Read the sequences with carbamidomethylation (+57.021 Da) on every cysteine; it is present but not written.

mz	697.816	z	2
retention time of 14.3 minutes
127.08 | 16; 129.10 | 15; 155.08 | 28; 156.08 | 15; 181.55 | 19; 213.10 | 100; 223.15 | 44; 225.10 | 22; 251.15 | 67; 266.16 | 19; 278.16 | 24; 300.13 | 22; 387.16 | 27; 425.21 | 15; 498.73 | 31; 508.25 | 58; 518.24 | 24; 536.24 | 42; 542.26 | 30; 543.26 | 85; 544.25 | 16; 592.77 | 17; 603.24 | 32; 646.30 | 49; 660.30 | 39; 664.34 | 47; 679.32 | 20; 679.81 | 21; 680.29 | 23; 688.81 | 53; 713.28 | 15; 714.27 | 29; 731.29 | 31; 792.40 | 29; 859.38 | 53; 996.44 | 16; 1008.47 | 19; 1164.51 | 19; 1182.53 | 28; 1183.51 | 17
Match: [-17.0265]-QVSTHKQSESSHG
ID confidence: 0.99
PTMs: cyclisation to pyroglutamate on the N-terminus; Elemental formula: C56H87N19O23; Bonds covered: 9 of 12; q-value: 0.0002; Protein: Filaggrin (FLG, P20930); Location: 796-808
Annotation: 213.10 is y2+, 300.13 is y3+, 387.16 is y4+, 603.24 is y6+, 731.29 is y7+, 859.38 is y8+, 996.44 is y9+, 498.73 is y9++, 592.77 is y11++, 536.24 is b5+, 664.34 is b6+, 792.40 is b7+, 1008.47 is b9+, 1182.53 is b11+, 660.30 is b12++, 713.28 is y7-H2O+, 518.24 is b5-H2O+, 1164.51 is b11-H2O+, 508.25 is a5+, 688.81 is precursor-H2O++, 225.10 is internal SH, 266.16 is internal HK, 425.21 is internal VSTH

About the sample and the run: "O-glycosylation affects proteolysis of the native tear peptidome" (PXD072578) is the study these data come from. The analysed material came from Homo sapiens. Tear proteins reduced (DTT) and alkylated (IAA), passed through 10 kDa filter; filtrate peptides desalted on Strata-X SPE; nanoLC on Ultimate3000 with Orbitrap Eclipse, HCD-product-dependent ETD/EThcD; Byonic search. Recorded for this sample: material: tear fluid; extract: endogenous peptides (10 kDa filtrate). Digestion: none; peptides measured without protease treatment. Run on Orbitrap Eclipse, fragmented with HCD.